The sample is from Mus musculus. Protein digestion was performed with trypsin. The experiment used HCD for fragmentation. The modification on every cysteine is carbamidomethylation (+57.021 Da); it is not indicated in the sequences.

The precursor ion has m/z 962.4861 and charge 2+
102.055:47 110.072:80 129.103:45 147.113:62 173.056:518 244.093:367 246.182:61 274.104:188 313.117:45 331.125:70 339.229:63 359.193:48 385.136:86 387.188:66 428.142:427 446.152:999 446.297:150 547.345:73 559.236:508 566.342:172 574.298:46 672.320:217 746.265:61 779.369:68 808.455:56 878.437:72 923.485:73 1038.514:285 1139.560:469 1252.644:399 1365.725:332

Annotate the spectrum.
y1: 147.113
y2: 246.182
y4: 446.297
y5: 547.345
y7: 808.455
y8: 923.485
y9: 1038.514
y10: 1139.560
y11: 1252.644
y12: 1365.725
b1: 173.056
b2: 244.093
b3: 331.125
b4: 446.152
b5: 559.236
b6: 672.320
y1-18: 129.103
b3-18: 313.117
b4-18: 428.142
internal-ASD: 274.104
internal-ASDI: 387.188
immonium E: 102.055

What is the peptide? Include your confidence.
(+43.01)-EASDIILTDDNFTSIVK
Match confidence: 90%

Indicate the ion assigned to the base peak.
The m/z 446.152 peak is b4, meaning the first 4 residues (EASD), charge 1+.

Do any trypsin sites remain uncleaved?
No missed cleavages.

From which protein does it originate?
Plasma membrane calcium-transporting ATPase 4 (Atp2b4, Q6Q477), residues 813 to 829; it is shared, with other genes numbering 2.